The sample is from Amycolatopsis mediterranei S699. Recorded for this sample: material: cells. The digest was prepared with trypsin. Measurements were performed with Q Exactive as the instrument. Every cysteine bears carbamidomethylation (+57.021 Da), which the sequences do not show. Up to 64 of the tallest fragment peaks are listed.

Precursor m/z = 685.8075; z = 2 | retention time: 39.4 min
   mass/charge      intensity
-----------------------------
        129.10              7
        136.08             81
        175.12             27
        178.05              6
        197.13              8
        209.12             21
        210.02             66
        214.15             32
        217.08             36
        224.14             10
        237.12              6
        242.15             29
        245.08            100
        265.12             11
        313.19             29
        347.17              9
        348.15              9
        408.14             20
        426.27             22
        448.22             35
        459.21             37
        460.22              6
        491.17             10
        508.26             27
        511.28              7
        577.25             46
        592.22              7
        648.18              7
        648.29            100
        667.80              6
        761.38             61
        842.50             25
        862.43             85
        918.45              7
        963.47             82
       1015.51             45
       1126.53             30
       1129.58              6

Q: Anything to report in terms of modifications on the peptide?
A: No.

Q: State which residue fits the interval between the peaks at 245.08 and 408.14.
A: The spacing of 163.06 matches tyrosine (Y), whose residue mass is 163.06.

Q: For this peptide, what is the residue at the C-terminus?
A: The residue is arginine (R).

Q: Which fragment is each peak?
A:
175.12  y1
347.17  y3
448.22  y4
577.25  y5
648.29  y6
761.38  y7
862.43  y8
963.47  y9
1126.53  y10
245.08  b2
408.14  b3
491.17  b4-H2O
592.22  b5-H2O
217.08  a2
237.12  YT-CO internal
265.12  YT internal
136.08  imm. Y

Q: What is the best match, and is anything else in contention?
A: DEYTTLAETGDR - almost certain

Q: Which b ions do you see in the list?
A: b2 and b3.

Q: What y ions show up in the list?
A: y1, y3, y4, y5, y6, y7, y8, y9 and y10.

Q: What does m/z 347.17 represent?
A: The ion y3 gives the peak at m/z 347.17; it corresponds to the last 3 residues (GDR), charge 1+.

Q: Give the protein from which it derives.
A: Uricase (RAM_09770, A0A9R0NTN8), residues 164 to 175.